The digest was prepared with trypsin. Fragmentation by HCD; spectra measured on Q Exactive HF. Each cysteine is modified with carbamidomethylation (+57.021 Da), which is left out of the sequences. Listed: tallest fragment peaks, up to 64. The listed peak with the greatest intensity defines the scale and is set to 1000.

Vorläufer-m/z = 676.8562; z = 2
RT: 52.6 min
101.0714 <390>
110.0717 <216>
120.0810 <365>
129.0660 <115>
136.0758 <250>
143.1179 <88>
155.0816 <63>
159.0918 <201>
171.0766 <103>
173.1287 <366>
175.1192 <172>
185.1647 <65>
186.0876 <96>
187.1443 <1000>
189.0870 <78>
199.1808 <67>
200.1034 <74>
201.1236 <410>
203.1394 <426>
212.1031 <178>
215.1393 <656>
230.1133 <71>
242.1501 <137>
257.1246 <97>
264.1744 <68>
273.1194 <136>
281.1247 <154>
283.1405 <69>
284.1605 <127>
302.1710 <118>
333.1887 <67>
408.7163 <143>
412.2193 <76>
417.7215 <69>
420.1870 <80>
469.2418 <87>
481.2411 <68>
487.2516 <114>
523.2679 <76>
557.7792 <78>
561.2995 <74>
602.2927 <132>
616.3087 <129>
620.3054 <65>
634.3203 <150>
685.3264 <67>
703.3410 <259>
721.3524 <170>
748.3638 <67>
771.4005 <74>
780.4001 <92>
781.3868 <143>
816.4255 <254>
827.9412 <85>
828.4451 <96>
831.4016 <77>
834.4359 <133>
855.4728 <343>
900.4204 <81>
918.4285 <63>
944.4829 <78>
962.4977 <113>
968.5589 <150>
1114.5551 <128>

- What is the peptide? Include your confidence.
  TLSGQFSIQTSIA
Conf.: 99%

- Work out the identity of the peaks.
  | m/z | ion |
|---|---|
| 101.0714 | imm(Q) |
| 120.0810 | imm(F) |
| 171.0766 | internal TS-H2O |
| 173.1287 | internal LS-CO |
| 186.0876 | internal GQ |
| 187.1443 | a2+ |
| 189.0870 | internal TS |
| 201.1236 | internal LS |
| 203.1394 | y2+ |
| 212.1031 | internal QT-H2O |
| 215.1393 | b2+ |
| 230.1133 | internal QT |
| 242.1501 | internal IQ |
| 273.1194 | internal SGQ |
| 284.1605 | b3-H2O+ |
| 302.1710 | b3+ |
| 420.1870 | internal SGQF |
| 469.2418 | b5-H2O+ |
| 487.2516 | b5+ |
| 616.3087 | b6-H2O+ |
| 634.3203 | b6+ |
| 703.3410 | b7-H2O+ |
| 721.3524 | b7+ |
| 816.4255 | b8-H2O+ |
| 834.4359 | b8+ |
| 944.4829 | b9-H2O+ |
| 962.4977 | b9+ |

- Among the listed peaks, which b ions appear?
  b2, b3, b5, b6, b7, b8 and b9.

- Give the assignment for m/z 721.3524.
  The ion b7+ gives the peak at m/z 721.3524; it corresponds to the first 7 residues (TLSGQFS), charge 1+.

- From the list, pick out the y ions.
  y2.

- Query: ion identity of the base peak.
  Ion: a2+. m/z: 187.1443. Corresponds to the first 2 residues (TL), charge 1+, minus CO.